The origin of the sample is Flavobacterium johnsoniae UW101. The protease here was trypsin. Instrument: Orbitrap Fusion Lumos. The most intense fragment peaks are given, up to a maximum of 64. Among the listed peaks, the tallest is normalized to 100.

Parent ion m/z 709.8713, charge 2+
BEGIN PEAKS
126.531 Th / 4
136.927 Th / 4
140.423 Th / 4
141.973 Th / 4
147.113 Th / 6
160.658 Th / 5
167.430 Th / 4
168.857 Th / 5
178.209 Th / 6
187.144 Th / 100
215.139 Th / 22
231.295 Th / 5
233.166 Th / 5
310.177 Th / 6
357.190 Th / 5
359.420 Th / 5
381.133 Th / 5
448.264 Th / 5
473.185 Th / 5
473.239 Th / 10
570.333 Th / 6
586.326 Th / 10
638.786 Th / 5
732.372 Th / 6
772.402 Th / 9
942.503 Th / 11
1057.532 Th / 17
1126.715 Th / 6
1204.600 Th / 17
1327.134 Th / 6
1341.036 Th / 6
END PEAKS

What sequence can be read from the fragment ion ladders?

Precursor (2+) at m/z 709.8713: neutral mass 1417.728 Da.

Series: y; read from: C-terminus; start: water plus a proton (19.018):
y1 147.113: +128.095 = K
y2 310.177: +163.064 = Y
y3 473.239: +163.062 = Y
y4 586.326: +113.087 = L/I
y5 772.402: +186.076 = W
y7 942.503: +170.101 = a gap consistent with A + V, or G + L/I
y8 1057.532: +115.029 = D
y9 1204.600: +147.068 = F
Step from the last y ion to MH+: 214.14 = a gap consistent with L/I + T

Result: [214.14]FD[170.101]WLYYK, incomplete where a mass is shown. L is written for L/I.

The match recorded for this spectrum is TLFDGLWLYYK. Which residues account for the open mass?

TL weighs 214.132, for the gap of 214.14.
GL weighs 170.106, for the gap of 170.101.
Its calculated mass is 1417.728 Da, and the precursor gives 1417.728.

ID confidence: secure, 99%
Identified fragments: [(147.11, "y1+"), (187.14, "a2+"), (215.14, "b2+"), (310.18, "y2+"), (357.19, "int. GLW"), (473.24, "y3+"), (586.33, "y4+"), (772.40, "y5+"), (942.50, "y7+"), (1057.53, "y8+"), (1204.60, "y9+")]